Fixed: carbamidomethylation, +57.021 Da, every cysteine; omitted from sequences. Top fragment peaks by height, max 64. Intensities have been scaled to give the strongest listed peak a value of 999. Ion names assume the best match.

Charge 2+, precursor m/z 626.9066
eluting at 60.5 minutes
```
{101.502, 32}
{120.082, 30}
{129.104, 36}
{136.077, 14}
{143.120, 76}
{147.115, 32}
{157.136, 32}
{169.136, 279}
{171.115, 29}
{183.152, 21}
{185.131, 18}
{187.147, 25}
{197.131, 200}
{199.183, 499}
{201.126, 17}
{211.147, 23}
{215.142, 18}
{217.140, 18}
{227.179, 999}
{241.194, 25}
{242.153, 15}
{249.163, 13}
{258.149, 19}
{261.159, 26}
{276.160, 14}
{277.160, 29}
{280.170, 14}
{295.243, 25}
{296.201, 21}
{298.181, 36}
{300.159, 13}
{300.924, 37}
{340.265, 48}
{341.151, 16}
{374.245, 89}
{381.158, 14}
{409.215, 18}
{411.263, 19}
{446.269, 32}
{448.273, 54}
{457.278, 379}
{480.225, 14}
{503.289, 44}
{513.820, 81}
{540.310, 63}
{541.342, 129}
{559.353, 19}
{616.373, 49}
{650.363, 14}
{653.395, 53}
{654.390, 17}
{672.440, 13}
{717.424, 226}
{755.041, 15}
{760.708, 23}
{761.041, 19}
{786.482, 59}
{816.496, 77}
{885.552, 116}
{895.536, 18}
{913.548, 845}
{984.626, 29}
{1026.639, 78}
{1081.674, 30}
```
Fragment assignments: 227.179 (b2+), 913.548 (y9+), 199.183 (a2+), 457.278 (y9++), 169.136 (PV-CO internal), 717.424 (y7+), 197.131 (PV internal), 374.245 (y4+), 513.820 (y10++), 1026.639 (y10+), 816.496 (y8+), 540.310 (PVTLE internal), 448.273 (y9-H2O++), 653.395 (PVTLEL internal), 616.373 (y6+), 340.265 (b3+), 503.289 (y5+), 129.104 (y1-H2O+), 298.181 (PVT internal), 147.115 (y1+), 261.159 (y3+), 187.147 (TL-CO internal), 211.147 (IP internal), 183.152 (IP-CO internal), 411.263 (IPVT internal), 895.536 (y9-H2O+), 215.142 (TL internal), 201.126 (VT internal), 280.170 (PVT-H2O internal), 300.159 (ELG internal)
Proposed peptide: LLIPVTLELGGK, probability 0.99
Modified residues: none
Calculated monoisotopic mass: 1251.7802 Da
Share of listed intensity explained: 81%
Bond coverage: 9 of 11
Observed mass: 1251.799 Da
Stretches of unproven order: none
Likely interfering peptide: GLPVVNLLGIEK (2+, m/z 626.39): 171.115 (b2+), 276.160 (y2+), 446.269 (y4+), 559.353 (y5+), 672.440 (y6+), 786.482 (y7+), 885.552 (y8+), 984.626 (y9+), 1081.674 (y10+)

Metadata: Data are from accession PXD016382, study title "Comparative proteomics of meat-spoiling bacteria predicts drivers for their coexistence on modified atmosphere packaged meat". Sample conditions: material: bacterial cells; medium: meat simulation medium; time: exponential growth phase. Digestion: trypsin. Instrument: Q Exactive HF-X, HCD.